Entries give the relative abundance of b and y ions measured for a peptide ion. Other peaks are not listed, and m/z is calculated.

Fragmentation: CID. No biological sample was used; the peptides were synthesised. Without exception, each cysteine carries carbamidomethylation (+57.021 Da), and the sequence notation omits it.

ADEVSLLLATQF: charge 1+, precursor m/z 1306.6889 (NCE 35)
579.314 4 y5
615.298 2 b6
692.398 8 y6
728.383 28 b7
805.482 4 y7
841.467 73 b8
892.514 3 y8
912.504 100 b9
1013.551 83 b10
1141.610 92 b11
1235.652 2 y11

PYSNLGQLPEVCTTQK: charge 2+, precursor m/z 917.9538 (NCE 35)
348.155 2 b3
376.219 1 y3
462.198 3 b4
477.267 2 y4
575.282 8 b5
632.304 1 b6
637.297 12 y5
736.366 7 y6
744.380 2 y13++
760.362 7 b7
787.896 2 y14++
865.408 2 y7
873.446 18 b8
962.461 100 y8
1075.545 33 y9
1099.542 3 b10
1198.610 7 b11
1203.604 7 y10
1260.625 38 y11
1358.641 2 b12
1373.709 5 y12
1487.752 3 y13
1574.784 4 y14

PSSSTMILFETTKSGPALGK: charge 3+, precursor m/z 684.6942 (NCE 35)
204.134 1 y2
272.124 1 b3
359.156 2 b4
460.204 2 b5
480.280 7 y10++
485.308 3 y5
542.330 8 y6
544.801 2 y11++
591.244 9 b6
618.335 7 y12++
629.362 14 y7
674.877 20 y13++
704.328 6 b7
731.419 16 y14++
757.457 4 y8
784.387 1 b15++
796.939 18 y15++
817.412 4 b8
832.914 2 b16++
847.463 21 y16++
858.504 5 y9
868.432 2 b17++
890.979 22 y17++
934.495 100 y18++
953.485 2 b19++
959.552 6 y10
964.481 2 b9
978.011 70 y19++
1088.595 5 y11
1093.523 3 b10
1235.663 3 y12

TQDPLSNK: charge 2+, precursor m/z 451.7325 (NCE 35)
147.113 1 y1
230.114 43 b2
231.140 3 y4++
261.156 3 y2
345.140 28 b3
348.188 7 y3
401.209 6 y7++
442.193 19 b4
461.272 1 y4
555.277 5 b5
558.325 44 y5
642.309 3 b6
673.352 100 y6
756.352 1 b7

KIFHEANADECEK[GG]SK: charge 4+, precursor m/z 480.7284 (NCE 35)
147.113 2 y1
234.145 18 y2
238.645 2 y3++
242.186 1 b2
242.803 2 b6+++
263.660 2 b4++
303.166 2 y4++
328.182 5 b5++
337.147 1 y7+++
342.838 2 b9+++
363.700 4 b6++
383.182 26 y5++
385.852 6 b10+++
389.255 3 b3
398.840 2 y9+++
420.722 10 b7++
439.196 19 b11+++
447.703 39 y6++
456.240 19 b8++
465.533 3 y11+++
476.283 2 y3
505.216 17 y7++
511.220 1 y12+++
513.754 68 b9++
526.314 5 b4
540.735 3 y8++
560.242 10 y13+++
562.923 13 b13+++
578.275 100 b10++
591.934 6 b14+++
597.756 22 y9++
605.325 49 y4
633.275 5 y10++
655.356 4 b5
658.290 17 b11++
697.796 3 y11++
722.812 15 b12++
726.393 2 b6
765.356 11 y5
766.326 6 y12++
839.860 2 y13++
894.399 2 y6

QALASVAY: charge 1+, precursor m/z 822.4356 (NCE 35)
253.118 1 y2
313.187 7 b3
384.224 14 b4
439.219 30 y4
471.256 10 b5
510.256 13 y5
570.325 73 b6
623.340 100 y6
641.362 92 b7
694.377 4 y7

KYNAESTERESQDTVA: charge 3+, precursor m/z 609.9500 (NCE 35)
568.265 4 y10++
712.326 11 b12++
769.840 11 b13++
820.363 100 b14++
869.898 39 b15++

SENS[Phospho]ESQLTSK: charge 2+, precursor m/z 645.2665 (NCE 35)
217.082 12 b2
234.145 16 y2
331.125 7 b3
335.193 43 y3
396.709 1 y7++
448.277 34 y4
480.208 6 y8++
498.123 6 b4
537.229 33 y9++
576.335 21 y5
601.750 16 y10++
627.166 100 b5
663.367 51 y6
714.198 6 b6
792.410 9 y7
842.256 5 b7
955.340 12 b8
959.408 20 y8
1056.388 11 b9
1073.451 15 y9
1143.420 6 b10

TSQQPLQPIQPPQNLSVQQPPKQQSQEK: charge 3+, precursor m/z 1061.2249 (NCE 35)
445.204 3 b4
535.285 2 y9++
655.341 3 b6
712.878 1 y12++
747.363 2 y6
756.394 2 y13++
783.400 14 b7
993.536 5 b9
1031.040 59 y18++
1069.564 3 y9
1095.069 5 y19++
1121.595 9 b10
1151.611 2 y20++
1200.138 100 y21++
1264.167 5 y22++
1320.709 2 y23++
1369.235 48 y24++
1433.265 2 y25++

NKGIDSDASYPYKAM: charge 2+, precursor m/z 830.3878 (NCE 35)
349.190 11 y3
413.251 11 b4
512.254 7 y4
528.278 30 b5
566.753 4 y10++
609.307 78 y5
656.296 4 b12++
680.808 7 y12++
720.344 15 b13++
730.337 33 b7
755.862 100 b14++
772.370 56 y6
773.366 59 y14++
801.374 15 b8
859.402 7 y7
888.406 15 b9
930.439 26 y8
1045.466 7 y9
1051.469 100 b10
1132.498 44 y10
1148.522 4 b11
1247.525 26 y11
1311.585 26 b12
1360.609 7 y12
1417.630 41 y13

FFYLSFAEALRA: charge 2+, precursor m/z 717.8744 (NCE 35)
246.156 8 y2
295.144 6 b2
315.682 1 y6++
359.240 5 y3
430.277 8 y4
432.732 3 y8++
458.207 11 b3
559.320 13 y5
571.292 10 b4
630.357 19 y6
644.340 2 y11++
658.324 14 b5
673.351 100 b11++
777.425 35 y7
805.392 4 b6
864.457 30 y8
876.429 5 b7
977.541 11 y9
1005.472 14 b8
1076.509 12 b9
1140.605 13 y10
1189.593 13 b10

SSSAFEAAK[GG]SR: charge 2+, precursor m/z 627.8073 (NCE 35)
262.103 37 b3
333.140 6 b4
388.206 2 y6++
461.741 33 y7++
480.209 14 b5
497.235 14 b9++
504.289 66 y3
540.775 54 y9++
575.326 89 y4
584.291 11 y10++
609.251 100 b6
646.363 91 y5
680.289 13 b7
751.326 13 b8
775.406 91 y6
922.474 53 y7
993.464 47 b9
1080.543 14 y9

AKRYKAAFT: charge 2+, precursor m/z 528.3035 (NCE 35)
267.134 3 y2
324.203 1 b5++
350.687 2 y6++
356.240 2 b3
359.722 2 b6++
395.240 6 b7++
409.208 2 y4
428.737 2 y7++
468.774 100 b8++
492.785 3 y8++
519.304 31 b4
647.399 6 b5
700.366 2 y6
718.436 6 b6
789.473 8 b7
856.468 1 y7
936.541 2 b8

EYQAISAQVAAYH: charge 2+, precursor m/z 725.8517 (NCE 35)
293.113 2 b2
319.140 7 y2
390.177 35 y3
421.172 2 b3
423.709 4 y8++
461.214 27 y4
492.209 4 b4
560.283 24 y5
579.799 3 y11++
605.293 100 b5
661.330 66 y12++
688.341 21 y6
692.325 9 b6
759.378 22 y7
763.362 9 b7
846.410 66 y8
891.421 13 b8
990.489 24 b9
1061.526 36 b10
1132.563 9 b11
1295.627 11 b12